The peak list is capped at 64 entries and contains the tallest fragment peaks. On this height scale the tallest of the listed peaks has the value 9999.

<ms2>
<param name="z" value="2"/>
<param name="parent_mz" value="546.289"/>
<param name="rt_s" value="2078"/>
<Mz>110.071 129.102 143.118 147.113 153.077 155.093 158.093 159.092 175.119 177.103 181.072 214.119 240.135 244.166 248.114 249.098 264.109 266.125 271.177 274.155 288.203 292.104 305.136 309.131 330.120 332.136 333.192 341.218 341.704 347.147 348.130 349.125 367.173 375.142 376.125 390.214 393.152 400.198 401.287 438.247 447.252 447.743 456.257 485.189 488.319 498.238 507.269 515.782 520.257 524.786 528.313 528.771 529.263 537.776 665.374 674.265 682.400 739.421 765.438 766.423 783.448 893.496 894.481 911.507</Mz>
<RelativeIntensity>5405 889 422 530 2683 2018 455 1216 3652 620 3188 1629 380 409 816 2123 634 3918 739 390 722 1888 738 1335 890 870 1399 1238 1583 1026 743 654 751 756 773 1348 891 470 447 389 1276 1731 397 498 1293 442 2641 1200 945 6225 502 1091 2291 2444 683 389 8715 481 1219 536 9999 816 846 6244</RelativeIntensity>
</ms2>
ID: [Carbamyl]-HQTHGSLLR [secure]
Elemental formula: C45H74N18O14
Intensity explained: 60%
Protein's organism: Homo sapiens
Stretches of unproven order: H4-G5
Ions assigned: 175.119 -> y1, 288.203 -> y2, 401.287 -> y3, 488.319 -> y4, 682.400 -> y6, 341.704 -> y6^2, 783.448 -> y7, 911.507 -> y8, 456.257 -> y8^2, 181.072 -> b1, 309.131 -> b2, 158.093 -> y1-17, 271.177 -> y2-17, 528.313 -> y5-17, 665.374 -> y6-17, 333.192 -> y6-17^2, 765.438 -> y7-18, 766.423 -> y7-17, 893.496 -> y8-18, 894.481 -> y8-17, 447.252 -> y8-18^2, 447.743 -> y8-17^2, 292.104 -> b2-17, 393.152 -> b3-17, 674.265 -> b6-17, 153.077 -> a1, 537.776 -> prec-17^2, 367.173 -> int QTH, 110.071 -> imm(H)

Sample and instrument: The sample comes from Homo sapiens. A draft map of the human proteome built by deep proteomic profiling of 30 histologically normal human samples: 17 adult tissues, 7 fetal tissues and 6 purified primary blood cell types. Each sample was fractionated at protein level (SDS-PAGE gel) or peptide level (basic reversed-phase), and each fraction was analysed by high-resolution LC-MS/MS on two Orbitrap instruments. Conditions of this sample: clinical group: histologically normal; time: fetal; material: placenta; extract: basic reversed-phase peptide fractionation; method: basic reversed-phase fractionation, LTQ Orbitrap Elite; fraction: 17. Cleaved with trypsin. Method used for fragmentation: HCD.